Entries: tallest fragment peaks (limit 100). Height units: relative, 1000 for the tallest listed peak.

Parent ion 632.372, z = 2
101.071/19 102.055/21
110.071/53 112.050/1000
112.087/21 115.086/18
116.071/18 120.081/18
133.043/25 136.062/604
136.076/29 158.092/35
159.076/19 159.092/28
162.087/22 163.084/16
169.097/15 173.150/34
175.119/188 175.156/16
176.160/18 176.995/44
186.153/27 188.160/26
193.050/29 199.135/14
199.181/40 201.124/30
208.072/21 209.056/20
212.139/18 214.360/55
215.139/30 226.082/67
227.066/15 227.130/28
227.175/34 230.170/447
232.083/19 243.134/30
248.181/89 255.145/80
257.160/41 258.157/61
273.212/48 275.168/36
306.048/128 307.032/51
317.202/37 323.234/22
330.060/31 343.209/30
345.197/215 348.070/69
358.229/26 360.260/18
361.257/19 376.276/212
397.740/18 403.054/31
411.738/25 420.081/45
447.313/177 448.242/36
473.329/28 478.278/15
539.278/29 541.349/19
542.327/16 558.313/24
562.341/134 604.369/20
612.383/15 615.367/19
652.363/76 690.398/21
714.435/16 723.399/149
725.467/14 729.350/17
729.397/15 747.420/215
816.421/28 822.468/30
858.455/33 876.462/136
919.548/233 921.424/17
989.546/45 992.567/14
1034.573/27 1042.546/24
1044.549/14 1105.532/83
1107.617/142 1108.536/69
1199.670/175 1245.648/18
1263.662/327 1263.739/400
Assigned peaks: {"175.119": "y1", "343.209": "y3", "541.349": "y5", "612.383": "y6", "725.467": "y7", "919.548": "y9", "345.197": "b1", "539.278": "b3", "652.363": "b4", "723.399": "b5", "822.468": "b6", "411.738": "b6^2+", "992.567": "b8", "158.092": "y1-17", "255.145": "y2-17", "317.202": "a1", "1263.739": "prec", "110.071": "immonium H", "112.087": "immonium R-17", "230.170": "tag ion"}
Call: (+229.16)-N(+0.98)GHLAVVAPR
P(correct): 99%
Other possibilities: none
Modifications: a TMT 6/10/11-plex tag on the N-terminus and deamidation on N1
Monoisotopic mass: 1262.7298 Da
Bond coverage: 8 of 9
Source protein: Unconventional myosin-Ic (MYO1C, O00159)
Position in protein: 1050-1059

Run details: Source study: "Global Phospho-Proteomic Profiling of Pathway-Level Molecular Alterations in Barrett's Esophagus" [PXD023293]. The sample was prepared from Homo sapiens. Experimental condition: material: esophageal biopsy; multiplexed: Barrett's esophagus, paired adjacent normal and non-Barrett's control biopsies. Proteins were cut into peptides with trypsin. Instrument | Q Exactive HF-X. Peaks come from MaxQuant's processed lists, in which most multiply charged fragments are given as 1+.